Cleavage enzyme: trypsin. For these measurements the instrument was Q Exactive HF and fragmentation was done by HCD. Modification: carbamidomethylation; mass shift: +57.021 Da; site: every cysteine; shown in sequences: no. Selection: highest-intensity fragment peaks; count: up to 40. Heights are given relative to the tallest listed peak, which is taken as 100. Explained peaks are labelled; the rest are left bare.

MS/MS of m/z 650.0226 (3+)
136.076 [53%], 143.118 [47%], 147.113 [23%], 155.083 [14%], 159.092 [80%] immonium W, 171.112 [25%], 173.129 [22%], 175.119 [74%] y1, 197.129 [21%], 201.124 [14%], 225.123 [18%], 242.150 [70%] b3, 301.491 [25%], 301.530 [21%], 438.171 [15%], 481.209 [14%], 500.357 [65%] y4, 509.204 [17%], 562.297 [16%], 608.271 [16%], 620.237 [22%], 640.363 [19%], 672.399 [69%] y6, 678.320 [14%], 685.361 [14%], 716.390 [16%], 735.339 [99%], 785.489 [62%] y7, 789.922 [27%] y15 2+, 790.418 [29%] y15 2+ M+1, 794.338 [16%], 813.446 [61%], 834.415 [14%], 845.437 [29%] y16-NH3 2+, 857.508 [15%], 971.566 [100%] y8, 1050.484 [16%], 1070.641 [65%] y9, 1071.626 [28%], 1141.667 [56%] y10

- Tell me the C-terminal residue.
  Arginine, i.e. R.

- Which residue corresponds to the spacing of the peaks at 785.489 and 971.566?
  Gap 186.077: tryptophan (W), residue mass 186.079.

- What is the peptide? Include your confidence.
  GALQGDGAHAVWIGDVLIR [0.99]
Further peaks fit a co-eluting peptide: AVAEVDVVLDTVGGEYGPR [z=3] - b2 171.112, y6 678.320, y7 735.339, y8 834.415, y10 1050.484